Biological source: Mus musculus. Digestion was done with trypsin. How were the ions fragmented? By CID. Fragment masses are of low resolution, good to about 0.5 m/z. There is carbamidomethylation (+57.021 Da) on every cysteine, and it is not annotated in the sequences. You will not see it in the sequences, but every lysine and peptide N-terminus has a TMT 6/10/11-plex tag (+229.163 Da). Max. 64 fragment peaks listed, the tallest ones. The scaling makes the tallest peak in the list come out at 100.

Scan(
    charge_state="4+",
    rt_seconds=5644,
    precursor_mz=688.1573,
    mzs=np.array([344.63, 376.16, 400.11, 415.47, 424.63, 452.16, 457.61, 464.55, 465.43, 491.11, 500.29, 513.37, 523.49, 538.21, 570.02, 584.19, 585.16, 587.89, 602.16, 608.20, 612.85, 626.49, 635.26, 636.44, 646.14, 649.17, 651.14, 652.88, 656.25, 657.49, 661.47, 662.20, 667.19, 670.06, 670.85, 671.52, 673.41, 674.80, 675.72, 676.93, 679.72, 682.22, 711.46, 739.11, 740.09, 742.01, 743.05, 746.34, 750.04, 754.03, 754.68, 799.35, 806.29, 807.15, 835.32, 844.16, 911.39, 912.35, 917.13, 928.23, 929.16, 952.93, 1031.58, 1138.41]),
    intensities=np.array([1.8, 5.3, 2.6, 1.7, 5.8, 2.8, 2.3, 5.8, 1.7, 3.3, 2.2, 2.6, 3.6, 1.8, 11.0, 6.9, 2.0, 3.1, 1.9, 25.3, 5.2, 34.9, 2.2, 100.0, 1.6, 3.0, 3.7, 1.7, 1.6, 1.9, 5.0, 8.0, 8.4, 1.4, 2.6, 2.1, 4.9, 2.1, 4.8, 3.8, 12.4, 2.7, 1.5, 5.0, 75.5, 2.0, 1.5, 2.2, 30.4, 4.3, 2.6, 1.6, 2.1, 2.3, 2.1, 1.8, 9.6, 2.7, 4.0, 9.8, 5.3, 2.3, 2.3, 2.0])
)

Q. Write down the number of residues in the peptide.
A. The peptide has 19 residues.

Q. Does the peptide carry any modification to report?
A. No modifications to list.

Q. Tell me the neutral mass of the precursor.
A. Multiplying (m/z − 1.00728) by 4 gives a neutral mass of 2748.600 Da.

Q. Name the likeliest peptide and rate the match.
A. GLPSSQEPLLQVPEKPSQK, probability 0.99

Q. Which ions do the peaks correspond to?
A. y1 at 376.16 | y7^2+ at 636.44 | y9^2+ at 750.04 | y10^2+ at 806.29 | y12^3+ at 608.20 | b2 at 400.11 | b4 at 584.19 | b7 at 928.23 | b9^2+ at 570.02 | b10^2+ at 626.49 | b12^2+ at 740.09 | y12^2+ or b7-NH3 at 911.39 | b4 M+1 at 585.16 | b7 M+1 at 929.16